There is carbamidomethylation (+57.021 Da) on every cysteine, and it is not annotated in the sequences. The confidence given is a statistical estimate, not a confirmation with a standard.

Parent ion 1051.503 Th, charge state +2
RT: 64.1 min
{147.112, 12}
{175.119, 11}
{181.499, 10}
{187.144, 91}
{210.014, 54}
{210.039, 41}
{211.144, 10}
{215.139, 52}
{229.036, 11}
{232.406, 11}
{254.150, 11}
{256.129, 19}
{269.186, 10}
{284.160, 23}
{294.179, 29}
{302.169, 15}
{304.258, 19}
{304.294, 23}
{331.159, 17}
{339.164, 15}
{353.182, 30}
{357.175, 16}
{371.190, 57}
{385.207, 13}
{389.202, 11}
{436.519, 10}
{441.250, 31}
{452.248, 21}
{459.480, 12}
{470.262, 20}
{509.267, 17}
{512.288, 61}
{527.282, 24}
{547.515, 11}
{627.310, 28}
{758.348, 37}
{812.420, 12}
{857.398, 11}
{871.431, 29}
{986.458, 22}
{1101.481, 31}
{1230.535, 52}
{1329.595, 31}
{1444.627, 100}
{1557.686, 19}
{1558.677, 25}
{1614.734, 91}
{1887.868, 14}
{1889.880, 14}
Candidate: TLSSVGIDVEDDIMDAFFK
Assignment confidence: almost certain
Other contenders: none found
Share of listed intensity explained: 71%
Protein's organism: Toxoplasma gondii
Order not fixed by the main ion series: T1-L2
Assigned peaks: 147.112 y1 | 187.144 a2 | 215.139 b2 | 284.160 b3-H2O | 294.179 y2 | 302.169 b3 | 331.159 internal SSVG | 371.190 b4-H2O | 385.207 internal VGID | 389.202 b4 | 441.250 y3 | 470.262 b5-H2O | 512.288 y4 | 527.282 b6-H2O | 627.310 y5 | 758.348 y6 | 857.398 y15 2+ | 871.431 y7 | 986.458 y8 | 1101.481 y9 | 1230.535 y10 | 1329.595 y11 | 1444.627 y12 | 1557.686 y13 | 1558.677 y13 isotope | 1614.734 y14 | 1887.868 y17

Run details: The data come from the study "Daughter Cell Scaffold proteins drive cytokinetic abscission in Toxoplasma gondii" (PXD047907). The biological material was derived from Toxoplasma gondii GT1. Digestion of the proteins employed trypsin. Spectra were acquired on Q Exactive.